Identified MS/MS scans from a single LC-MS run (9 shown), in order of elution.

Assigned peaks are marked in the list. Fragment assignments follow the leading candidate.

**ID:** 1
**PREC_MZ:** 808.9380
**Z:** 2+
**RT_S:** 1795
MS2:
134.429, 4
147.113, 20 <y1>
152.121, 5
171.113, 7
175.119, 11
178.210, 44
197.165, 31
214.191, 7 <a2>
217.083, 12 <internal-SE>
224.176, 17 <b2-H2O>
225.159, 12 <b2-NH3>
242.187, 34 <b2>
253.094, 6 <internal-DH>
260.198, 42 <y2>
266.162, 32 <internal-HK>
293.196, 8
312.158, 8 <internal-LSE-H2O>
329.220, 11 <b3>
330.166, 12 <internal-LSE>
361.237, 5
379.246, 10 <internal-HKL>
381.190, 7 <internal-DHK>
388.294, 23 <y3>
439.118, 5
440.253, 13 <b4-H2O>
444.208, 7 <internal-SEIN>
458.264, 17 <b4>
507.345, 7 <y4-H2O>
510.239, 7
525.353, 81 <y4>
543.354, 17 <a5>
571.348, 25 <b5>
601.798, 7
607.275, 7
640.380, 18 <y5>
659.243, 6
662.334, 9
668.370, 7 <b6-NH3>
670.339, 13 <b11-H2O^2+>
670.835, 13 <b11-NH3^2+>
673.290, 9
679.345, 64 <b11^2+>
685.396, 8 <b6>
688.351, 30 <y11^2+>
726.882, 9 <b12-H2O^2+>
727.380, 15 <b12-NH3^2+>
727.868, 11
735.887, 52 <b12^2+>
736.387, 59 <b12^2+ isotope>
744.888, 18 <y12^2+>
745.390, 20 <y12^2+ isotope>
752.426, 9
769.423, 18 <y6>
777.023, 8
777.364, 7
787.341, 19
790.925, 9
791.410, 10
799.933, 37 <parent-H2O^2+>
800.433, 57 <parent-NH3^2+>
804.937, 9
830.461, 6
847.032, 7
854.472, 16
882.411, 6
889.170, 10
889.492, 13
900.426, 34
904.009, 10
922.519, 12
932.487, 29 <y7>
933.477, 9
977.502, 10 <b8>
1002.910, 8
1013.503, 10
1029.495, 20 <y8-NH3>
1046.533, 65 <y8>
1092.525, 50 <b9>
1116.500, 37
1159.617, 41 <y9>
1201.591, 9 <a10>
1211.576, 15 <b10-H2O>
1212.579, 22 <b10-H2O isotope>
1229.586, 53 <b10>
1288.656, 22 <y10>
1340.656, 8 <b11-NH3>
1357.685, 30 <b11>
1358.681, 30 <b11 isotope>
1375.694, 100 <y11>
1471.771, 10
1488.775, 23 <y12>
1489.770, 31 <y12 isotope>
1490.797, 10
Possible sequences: {"KLSEINYEDHKLK": "almost certain"}
Bond coverage: 12 of 12

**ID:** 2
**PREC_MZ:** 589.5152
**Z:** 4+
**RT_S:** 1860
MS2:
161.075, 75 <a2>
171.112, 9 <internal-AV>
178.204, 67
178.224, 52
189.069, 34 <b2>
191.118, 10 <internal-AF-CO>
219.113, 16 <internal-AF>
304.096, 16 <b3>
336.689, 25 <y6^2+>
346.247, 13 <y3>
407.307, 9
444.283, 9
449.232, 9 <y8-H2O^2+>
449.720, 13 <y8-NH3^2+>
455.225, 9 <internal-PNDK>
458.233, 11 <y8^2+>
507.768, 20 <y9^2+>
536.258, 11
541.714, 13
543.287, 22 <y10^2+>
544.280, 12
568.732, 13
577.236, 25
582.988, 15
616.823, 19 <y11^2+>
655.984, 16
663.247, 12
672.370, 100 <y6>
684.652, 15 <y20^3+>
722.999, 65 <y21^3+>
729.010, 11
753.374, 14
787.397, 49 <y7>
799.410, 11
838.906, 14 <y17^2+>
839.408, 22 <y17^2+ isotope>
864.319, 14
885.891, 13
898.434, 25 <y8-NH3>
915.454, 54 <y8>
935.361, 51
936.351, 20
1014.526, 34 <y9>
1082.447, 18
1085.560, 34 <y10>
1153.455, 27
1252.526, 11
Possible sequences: {"GMDSC[+57.0215]KGDSGGAFAVQDPNDKAK": "highly likely"}
Bond coverage: 10 of 22

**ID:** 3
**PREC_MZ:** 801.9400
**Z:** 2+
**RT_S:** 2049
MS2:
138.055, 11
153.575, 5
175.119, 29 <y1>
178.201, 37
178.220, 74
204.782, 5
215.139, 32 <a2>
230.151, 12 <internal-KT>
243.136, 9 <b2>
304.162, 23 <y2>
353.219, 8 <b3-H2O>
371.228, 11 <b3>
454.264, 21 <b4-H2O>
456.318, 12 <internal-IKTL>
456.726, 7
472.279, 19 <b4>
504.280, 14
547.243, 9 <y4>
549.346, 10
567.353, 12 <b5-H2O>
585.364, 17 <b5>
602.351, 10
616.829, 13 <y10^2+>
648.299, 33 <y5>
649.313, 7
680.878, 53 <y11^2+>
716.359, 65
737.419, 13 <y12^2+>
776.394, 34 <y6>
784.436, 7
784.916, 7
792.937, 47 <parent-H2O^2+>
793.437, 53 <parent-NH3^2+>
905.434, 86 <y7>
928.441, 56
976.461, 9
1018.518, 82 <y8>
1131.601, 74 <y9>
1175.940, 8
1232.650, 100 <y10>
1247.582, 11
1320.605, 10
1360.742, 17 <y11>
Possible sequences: {"EIKTLIEKTNEER": "almost certain"}
Bond coverage: 11 of 12
Protein's organism: Macaca mulatta

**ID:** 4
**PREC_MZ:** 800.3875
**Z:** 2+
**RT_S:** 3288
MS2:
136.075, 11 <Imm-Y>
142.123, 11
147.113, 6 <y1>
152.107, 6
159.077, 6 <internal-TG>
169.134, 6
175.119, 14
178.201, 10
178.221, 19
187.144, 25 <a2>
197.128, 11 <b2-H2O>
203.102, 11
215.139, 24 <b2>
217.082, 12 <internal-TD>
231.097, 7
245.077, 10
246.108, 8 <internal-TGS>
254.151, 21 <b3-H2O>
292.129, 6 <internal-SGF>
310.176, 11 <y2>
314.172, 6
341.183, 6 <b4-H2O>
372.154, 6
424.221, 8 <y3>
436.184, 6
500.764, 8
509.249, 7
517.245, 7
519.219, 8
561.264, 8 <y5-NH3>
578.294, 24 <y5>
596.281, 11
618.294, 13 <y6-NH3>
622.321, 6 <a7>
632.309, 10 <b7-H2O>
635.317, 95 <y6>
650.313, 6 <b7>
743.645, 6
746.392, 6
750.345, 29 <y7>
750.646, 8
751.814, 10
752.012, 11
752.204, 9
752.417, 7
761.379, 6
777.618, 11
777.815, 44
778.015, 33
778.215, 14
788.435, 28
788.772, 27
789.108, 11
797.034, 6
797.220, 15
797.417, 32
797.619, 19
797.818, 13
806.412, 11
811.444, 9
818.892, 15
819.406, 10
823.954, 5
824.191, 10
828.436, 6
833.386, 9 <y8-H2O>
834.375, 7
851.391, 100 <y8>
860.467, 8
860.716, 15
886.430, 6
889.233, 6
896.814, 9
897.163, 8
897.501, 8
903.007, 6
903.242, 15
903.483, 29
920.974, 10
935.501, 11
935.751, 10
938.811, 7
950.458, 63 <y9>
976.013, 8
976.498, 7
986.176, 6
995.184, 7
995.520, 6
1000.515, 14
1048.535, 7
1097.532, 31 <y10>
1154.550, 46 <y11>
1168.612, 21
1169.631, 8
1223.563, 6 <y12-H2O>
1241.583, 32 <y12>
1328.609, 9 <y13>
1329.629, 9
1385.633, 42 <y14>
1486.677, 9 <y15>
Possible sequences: {"LTGSSGFVTDGPGNYK": "almost certain"}
Bond coverage: 14 of 15
Protein's organism: Macaca mulatta

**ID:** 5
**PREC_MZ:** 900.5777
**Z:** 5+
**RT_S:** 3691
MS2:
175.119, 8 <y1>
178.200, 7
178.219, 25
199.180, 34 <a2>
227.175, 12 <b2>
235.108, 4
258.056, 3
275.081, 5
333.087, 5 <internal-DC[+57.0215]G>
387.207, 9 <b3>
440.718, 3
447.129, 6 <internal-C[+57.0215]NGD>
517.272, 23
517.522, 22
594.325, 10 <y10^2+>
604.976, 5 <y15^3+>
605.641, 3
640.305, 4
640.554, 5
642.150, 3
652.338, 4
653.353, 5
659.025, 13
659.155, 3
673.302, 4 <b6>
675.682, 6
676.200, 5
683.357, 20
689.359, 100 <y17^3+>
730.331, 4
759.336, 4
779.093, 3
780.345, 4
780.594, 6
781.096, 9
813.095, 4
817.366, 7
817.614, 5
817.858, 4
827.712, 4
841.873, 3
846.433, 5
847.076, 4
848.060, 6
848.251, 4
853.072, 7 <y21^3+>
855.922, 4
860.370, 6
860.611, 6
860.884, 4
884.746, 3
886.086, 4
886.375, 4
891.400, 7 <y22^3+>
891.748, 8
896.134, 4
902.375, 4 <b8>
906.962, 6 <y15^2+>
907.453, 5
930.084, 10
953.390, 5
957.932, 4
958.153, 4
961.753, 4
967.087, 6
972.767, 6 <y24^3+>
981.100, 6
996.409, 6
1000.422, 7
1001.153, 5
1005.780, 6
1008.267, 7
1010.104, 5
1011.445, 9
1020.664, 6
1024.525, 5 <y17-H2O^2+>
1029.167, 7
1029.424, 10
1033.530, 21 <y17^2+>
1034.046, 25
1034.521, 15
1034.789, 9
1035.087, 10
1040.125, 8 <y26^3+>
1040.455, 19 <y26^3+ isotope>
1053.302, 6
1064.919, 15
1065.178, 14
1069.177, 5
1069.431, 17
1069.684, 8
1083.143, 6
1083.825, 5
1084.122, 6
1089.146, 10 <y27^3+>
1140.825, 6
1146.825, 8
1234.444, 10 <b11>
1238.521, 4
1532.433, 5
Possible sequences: {"LLC[+57.0215]NGDNDC[+57.0215]GDFSDEDDC[+57.0215]ESDPRPPC[+57.0215]RDRVVEESELAR": "highly likely"}
Bond coverage: 13 of 37
Protein's organism: Macaca mulatta

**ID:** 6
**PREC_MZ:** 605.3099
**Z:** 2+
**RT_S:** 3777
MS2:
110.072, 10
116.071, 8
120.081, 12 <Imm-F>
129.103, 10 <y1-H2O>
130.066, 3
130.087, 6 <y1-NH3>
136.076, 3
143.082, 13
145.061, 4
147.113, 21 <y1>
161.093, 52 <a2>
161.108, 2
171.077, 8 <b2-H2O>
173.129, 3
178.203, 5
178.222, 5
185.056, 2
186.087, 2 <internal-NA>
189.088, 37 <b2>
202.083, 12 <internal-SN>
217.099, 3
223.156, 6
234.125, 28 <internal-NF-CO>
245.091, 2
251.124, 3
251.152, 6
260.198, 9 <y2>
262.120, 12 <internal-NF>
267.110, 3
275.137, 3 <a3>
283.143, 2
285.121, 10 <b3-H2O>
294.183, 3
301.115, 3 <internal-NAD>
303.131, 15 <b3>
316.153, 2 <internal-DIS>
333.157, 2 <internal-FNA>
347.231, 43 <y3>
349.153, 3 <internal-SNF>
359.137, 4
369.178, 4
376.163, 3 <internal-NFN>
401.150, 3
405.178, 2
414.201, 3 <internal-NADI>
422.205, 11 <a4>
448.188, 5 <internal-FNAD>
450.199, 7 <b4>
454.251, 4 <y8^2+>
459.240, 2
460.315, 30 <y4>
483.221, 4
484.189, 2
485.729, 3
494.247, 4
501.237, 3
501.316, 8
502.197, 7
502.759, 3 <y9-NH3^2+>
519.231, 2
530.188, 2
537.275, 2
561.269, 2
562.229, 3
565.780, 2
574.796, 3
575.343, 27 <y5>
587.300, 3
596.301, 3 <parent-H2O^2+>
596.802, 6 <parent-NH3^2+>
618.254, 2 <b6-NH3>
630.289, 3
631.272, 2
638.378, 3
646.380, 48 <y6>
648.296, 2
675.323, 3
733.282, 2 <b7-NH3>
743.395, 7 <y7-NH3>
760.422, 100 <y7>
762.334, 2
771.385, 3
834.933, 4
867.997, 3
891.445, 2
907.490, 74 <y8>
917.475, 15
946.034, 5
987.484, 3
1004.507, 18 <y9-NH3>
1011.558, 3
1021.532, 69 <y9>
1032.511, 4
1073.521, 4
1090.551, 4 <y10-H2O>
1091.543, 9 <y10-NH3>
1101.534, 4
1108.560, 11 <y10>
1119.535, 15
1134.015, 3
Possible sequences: {"TSNFNADISLK": "almost certain"}
Bond coverage: 10 of 10
Protein's organism: Macaca mulatta

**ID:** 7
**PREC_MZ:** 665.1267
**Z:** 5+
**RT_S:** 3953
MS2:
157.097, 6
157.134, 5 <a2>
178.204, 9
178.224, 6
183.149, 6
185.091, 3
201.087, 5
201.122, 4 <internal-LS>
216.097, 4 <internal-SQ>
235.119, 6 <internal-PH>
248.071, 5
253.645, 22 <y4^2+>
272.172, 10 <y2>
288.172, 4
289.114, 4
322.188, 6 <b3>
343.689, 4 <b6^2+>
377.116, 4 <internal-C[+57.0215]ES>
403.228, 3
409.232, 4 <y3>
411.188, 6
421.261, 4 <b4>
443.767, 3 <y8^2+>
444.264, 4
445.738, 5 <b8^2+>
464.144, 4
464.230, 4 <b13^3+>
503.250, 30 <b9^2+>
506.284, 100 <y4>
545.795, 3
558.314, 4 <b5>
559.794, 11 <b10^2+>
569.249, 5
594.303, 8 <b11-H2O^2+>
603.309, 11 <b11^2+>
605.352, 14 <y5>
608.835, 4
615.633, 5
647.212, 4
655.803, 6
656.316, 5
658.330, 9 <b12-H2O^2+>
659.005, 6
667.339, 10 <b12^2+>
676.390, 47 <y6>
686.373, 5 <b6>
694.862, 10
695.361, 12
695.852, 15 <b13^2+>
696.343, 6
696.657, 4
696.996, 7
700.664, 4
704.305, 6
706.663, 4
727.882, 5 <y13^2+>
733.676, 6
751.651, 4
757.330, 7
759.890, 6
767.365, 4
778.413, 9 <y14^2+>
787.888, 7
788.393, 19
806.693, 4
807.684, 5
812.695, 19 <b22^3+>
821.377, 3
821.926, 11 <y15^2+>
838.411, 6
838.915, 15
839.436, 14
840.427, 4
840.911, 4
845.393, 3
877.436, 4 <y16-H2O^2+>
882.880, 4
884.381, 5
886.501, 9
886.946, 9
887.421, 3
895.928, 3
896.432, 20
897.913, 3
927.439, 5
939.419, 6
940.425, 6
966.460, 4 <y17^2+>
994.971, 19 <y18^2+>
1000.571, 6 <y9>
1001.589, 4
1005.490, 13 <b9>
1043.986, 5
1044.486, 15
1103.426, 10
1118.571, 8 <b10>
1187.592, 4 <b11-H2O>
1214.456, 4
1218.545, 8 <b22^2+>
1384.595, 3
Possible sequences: {"AIHVHQFGDLSQGC[+57.0215]ESTGPHYNPLAVPHPR": "almost certain"}
Bond coverage: 20 of 29
Protein's organism: Macaca mulatta

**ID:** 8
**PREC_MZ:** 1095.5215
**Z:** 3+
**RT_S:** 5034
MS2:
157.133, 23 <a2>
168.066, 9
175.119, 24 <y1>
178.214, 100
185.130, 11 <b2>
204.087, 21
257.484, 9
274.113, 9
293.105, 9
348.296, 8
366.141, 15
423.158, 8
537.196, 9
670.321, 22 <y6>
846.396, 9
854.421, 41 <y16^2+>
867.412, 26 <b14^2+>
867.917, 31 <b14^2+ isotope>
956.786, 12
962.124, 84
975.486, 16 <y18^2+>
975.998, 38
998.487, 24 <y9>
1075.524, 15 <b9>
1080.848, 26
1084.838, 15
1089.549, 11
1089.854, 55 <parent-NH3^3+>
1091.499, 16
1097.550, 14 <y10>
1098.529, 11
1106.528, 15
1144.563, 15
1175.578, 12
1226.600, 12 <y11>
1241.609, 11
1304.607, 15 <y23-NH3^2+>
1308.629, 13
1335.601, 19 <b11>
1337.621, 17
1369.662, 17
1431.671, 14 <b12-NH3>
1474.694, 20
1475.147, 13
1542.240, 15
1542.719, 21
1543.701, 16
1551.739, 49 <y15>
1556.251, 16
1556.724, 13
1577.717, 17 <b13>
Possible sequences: {"ALTDMQQMRMELERPGGNEVTQVGSTSYR": "highly likely"}
Bond coverage: 10 of 28

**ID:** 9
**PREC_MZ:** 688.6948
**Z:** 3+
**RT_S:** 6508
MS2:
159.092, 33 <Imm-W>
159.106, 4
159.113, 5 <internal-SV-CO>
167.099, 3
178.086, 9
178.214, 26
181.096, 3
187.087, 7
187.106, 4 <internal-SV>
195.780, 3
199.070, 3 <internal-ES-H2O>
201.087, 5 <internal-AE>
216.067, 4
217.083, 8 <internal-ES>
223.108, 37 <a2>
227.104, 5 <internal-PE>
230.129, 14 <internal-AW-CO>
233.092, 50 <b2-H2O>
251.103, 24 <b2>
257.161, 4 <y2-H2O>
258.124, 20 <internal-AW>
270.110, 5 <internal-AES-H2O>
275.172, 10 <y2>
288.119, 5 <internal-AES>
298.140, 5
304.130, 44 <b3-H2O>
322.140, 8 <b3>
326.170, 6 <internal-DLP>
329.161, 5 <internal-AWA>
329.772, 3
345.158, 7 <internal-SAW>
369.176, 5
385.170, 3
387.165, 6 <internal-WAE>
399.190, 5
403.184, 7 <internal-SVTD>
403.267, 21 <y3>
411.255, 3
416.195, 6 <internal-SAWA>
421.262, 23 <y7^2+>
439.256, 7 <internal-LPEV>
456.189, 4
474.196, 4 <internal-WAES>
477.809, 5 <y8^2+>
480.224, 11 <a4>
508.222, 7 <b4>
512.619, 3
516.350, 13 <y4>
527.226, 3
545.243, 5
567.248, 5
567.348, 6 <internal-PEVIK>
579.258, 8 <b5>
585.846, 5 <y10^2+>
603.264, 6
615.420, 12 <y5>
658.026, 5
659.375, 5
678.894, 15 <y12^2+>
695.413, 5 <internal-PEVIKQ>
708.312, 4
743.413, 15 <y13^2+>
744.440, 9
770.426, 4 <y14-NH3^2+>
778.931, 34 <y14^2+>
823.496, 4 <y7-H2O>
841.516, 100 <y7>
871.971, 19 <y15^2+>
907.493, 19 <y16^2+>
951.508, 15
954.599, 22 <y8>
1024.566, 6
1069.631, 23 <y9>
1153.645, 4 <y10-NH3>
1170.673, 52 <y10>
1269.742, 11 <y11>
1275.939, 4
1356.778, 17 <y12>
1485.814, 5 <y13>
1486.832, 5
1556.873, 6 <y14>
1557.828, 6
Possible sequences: {"YSAWAESVTDLPEVIKQK": "almost certain"}
Bond coverage: 14 of 17

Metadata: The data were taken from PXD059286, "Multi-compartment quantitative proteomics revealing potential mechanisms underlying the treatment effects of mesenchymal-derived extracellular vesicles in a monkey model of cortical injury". Organism of origin: Macaca mulatta. Recorded for this sample: material: depleted plasma; health: cortical injury of primary motor cortex; time: 14 days after injury (before second infusion). Digestion: trypsin. Spectra from Orbitrap Fusion Lumos, fragmentation method HCD.